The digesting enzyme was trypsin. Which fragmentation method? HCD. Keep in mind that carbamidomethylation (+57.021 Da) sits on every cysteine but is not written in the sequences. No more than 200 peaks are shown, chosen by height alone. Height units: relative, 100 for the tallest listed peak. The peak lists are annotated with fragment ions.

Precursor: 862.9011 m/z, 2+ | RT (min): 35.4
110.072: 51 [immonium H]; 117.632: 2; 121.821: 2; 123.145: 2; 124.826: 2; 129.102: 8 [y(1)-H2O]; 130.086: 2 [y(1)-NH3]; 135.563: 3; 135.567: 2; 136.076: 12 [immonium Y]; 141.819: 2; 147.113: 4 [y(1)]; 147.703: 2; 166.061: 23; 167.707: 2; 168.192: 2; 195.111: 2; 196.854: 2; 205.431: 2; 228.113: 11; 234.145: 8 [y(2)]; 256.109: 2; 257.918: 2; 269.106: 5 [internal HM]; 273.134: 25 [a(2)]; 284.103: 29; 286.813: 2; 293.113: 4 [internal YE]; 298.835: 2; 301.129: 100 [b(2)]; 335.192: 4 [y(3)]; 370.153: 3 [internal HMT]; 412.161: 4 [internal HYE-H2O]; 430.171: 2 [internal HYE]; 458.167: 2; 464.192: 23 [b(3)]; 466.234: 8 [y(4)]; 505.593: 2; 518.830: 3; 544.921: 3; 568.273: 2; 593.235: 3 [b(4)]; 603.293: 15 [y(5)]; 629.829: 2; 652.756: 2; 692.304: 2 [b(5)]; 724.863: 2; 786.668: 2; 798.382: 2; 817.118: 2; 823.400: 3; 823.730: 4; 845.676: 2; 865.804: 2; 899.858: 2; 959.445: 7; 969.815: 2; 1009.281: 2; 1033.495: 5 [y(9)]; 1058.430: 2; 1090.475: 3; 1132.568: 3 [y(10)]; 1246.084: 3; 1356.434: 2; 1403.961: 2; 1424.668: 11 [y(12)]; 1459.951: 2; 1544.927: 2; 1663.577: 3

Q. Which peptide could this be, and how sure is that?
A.
#1 YHYEVTDTLHMTSK 0.99

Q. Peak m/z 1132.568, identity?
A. The m/z 1132.568 peak is y(10), meaning the last 10 residues (VTDTLHMTSK), charge 1+.

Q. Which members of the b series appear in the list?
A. b2, b3, b4 and b5.

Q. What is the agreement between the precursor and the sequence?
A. The error is 0.0 ppm, given a calculated m/z of 862.9011.